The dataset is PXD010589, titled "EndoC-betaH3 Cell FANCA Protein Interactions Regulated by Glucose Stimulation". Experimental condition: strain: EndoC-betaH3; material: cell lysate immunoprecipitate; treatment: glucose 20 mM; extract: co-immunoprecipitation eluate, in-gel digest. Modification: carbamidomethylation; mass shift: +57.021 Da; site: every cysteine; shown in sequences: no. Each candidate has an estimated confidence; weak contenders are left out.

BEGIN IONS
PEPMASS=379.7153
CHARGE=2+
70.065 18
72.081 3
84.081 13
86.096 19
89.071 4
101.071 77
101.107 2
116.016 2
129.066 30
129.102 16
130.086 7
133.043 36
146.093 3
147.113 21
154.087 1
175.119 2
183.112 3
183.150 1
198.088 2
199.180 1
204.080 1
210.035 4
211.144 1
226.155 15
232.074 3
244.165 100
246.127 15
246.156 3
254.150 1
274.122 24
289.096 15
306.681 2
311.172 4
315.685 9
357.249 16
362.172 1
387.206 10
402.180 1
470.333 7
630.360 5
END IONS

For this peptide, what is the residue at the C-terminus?
K, that is, lysine.

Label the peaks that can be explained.
147.11 is y1 +K | 244.17 is y2 +P | 226.16 is b2 +KP | 129.10 is y1-H2O | 130.09 is y1-NH3 | 101.11 is a1 | 70.07 is imm. P | 84.08 is imm. K-NH3

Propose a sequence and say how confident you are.
KPAM(ox)APK
How sure: fairly high
Close rivals: n/a

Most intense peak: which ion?
m/z 244.165 represents y2, namely the last 2 residues (PK), charge 1+.

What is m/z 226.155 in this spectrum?
Ion b2 is the peak at m/z 226.155: the first 2 residues (KP), charge 1+.